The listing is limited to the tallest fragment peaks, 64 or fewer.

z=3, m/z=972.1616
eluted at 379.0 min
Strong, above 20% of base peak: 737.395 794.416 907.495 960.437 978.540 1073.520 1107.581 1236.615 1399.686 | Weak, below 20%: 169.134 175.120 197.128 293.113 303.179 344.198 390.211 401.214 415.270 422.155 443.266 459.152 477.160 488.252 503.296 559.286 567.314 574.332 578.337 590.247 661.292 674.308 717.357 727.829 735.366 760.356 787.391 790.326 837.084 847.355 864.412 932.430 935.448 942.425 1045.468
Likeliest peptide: AIEM[+15.9949]EAEGLIPVFVYEEALGYALSQR
Posterior probability: 99%
Formula: C132H204N30O42S
Precursor error: +5.5 ppm
Bond coverage: 18 of 25
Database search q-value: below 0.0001
Source protein: Glucosephosphate-mutase GPM2 (BN1205_009980, B9PVD0)
Position in protein: 406-431
Species: Toxoplasma gondii
Stretches of unproven order: A1-E5, P11-V14
Annotated peaks: internal-PV-CO = 169.134, y1 = 175.120, internal-PV = 197.128, internal-YE = 293.113, y2 = 303.179, internal-PVF = 344.198, y3 = 390.211, internal-YEE = 422.155, internal-PVFV = 443.266, y4 = 503.296, y5 = 574.332, b5 = 590.247, b6 = 661.292, y6 = 737.395, b7 = 790.326, y7 = 794.416, b8 = 847.355, y8 = 907.495, b9-H2O = 942.425, b9 = 960.437, y9 = 978.540, b10 = 1073.520, y10 = 1107.581, y11 = 1236.615, y12 = 1399.686

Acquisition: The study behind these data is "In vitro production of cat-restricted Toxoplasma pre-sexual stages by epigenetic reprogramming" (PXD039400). Species in the dataset: Homo sapiens and Toxoplasma gondii RH. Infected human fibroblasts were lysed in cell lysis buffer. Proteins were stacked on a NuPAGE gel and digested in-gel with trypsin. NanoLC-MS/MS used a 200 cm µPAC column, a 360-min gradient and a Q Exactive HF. The proteins underwent trypsin digestion. Run on Q Exactive HF.